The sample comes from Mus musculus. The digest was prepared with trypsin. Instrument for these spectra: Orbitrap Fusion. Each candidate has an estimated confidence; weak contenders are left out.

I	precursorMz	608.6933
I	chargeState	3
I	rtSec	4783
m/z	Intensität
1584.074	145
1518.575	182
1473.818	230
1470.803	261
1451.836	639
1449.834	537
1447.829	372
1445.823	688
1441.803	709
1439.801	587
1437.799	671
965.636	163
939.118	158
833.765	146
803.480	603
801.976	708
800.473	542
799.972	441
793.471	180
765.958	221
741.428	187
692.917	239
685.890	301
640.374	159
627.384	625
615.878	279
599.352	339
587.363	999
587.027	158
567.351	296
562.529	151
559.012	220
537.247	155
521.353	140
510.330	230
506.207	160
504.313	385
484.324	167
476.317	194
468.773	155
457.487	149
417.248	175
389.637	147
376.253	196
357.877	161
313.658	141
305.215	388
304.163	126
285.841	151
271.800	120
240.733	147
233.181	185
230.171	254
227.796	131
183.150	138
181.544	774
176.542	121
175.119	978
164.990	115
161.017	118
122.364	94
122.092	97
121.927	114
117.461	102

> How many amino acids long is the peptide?
10 residues in total.

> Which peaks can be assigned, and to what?
587.363 [parent-CH4SO³⁺], 175.119 [y1], 627.384 [y5], 305.215 [cleaved tag], 504.313 [b2], 599.352 [b5²⁺], 376.253 [b1], 476.317 [a2], 741.428 [y6], 417.248 [y3], 304.163 [y2]

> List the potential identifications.
1. (tmtpro)-AQM(ox)K(tmtpro)NPILER: 0.99